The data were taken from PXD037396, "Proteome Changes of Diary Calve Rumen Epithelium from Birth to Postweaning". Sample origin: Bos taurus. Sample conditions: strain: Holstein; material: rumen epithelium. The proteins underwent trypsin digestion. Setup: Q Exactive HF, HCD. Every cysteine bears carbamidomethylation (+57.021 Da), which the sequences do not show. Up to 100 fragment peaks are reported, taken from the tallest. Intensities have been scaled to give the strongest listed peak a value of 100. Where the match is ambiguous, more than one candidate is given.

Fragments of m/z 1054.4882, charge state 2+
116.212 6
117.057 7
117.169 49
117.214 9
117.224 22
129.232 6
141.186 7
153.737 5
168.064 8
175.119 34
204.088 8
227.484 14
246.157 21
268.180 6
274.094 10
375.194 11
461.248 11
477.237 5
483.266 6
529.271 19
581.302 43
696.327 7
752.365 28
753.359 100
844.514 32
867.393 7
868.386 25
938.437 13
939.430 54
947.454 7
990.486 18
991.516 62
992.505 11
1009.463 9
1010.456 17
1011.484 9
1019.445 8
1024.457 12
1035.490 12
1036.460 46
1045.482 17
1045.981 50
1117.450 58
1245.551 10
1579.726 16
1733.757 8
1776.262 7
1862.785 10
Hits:
1. KREDCSPEDKPYIDEAR - highly likely
PTMs: only the fixed ones
Matched intensity: 33%
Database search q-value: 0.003
Protein match: Carboxymethylenebutenolidase homolog (CMBL, A0AAA9S4I6)
Species: Bos taurus
Order not fixed by the main ion series: K1-D4, C5-D9, P11-D14
Peak identities: 175.119 -> y1 | 246.157 -> y2 | 268.180 -> b2-17 | 375.194 -> y3 | 529.271 -> b4 | 867.393 -> b14^2 | 991.516 -> y8 | 1045.482 -> parent-18^2 | 1045.981 -> parent-17^2 | 1117.450 -> b9 | 1245.551 -> b10 | 1579.726 -> y13 | 1733.757 -> b14